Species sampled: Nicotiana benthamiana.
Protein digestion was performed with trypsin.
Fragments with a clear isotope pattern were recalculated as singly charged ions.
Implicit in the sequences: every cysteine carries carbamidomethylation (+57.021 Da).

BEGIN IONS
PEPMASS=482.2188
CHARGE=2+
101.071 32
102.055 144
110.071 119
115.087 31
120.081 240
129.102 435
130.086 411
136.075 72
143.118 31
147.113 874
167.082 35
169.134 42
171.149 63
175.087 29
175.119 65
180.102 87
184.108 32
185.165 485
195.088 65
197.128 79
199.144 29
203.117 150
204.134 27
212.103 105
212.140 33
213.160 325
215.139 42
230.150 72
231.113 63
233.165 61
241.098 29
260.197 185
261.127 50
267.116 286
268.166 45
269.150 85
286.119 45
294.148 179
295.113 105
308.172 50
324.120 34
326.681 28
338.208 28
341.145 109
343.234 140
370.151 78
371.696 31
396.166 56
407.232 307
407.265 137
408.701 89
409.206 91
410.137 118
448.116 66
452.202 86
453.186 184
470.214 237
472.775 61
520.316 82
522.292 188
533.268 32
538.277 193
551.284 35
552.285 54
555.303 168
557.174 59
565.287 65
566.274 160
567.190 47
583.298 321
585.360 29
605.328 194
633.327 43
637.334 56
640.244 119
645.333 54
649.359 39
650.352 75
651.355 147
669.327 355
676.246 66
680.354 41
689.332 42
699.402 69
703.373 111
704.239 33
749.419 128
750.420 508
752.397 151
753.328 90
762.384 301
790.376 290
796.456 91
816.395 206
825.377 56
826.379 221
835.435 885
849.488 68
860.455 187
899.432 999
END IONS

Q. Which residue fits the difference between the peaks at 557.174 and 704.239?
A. The interval measures 147.065 and matches phenylalanine (F), residue mass 147.068.

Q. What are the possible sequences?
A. M[Oxidation]FM[Oxidation]DFLK
Assignment confidence: 99%

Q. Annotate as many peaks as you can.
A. y(1) (147.113); y(2) (260.197); y(3) (407.265); y(4) (522.292); y(5) (669.327); y(6) (816.395); y(6)++ (408.701); b(2) (295.113); b(4) (557.174); b(5) (704.239); y(1)-H2O (129.102); y(1)-NH3 (130.086); y(5)-CH4SO (605.328); y(6)-CH4SO (752.397); b(2)-CH4SO (231.113); b(5)-CH4SO (640.244); b(6)-CH4SO (753.328); a(2) (267.116); a(5) (676.246); int(FM[Oxidation]D) (410.137); F immonium (120.081); y(6)++ isotope (409.206)

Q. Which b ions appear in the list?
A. b2, b4 and b5.

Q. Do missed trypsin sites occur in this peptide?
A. No site was missed.

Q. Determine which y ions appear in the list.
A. y1, y2, y3, y4, y5 and y6.